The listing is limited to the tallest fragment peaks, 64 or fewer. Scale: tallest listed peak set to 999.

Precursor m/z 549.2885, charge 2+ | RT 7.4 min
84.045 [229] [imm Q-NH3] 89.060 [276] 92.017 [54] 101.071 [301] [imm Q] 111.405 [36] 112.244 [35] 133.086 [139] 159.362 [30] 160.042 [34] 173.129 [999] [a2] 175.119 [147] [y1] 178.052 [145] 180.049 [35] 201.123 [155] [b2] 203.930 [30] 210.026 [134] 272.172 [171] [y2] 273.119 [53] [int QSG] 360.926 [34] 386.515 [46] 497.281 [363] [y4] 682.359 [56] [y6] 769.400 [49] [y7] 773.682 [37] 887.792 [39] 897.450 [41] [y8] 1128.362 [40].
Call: TVQSGQPQPR (prob. 99%)
Modifications: none; Formula: C45H76N16O16; Intensity explained: 69%; Order taken from the database: T1-V2, G5-Q6, P7-Q8

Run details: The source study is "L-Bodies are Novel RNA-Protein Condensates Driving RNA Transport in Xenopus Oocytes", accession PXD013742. Source organism: Xenopus laevis. Experimental condition: material: oocyte lysate, cross-linked, size-exclusion void-volume fractions; time: stage II oocyte. Digest: trypsin. Measured on Q Exactive.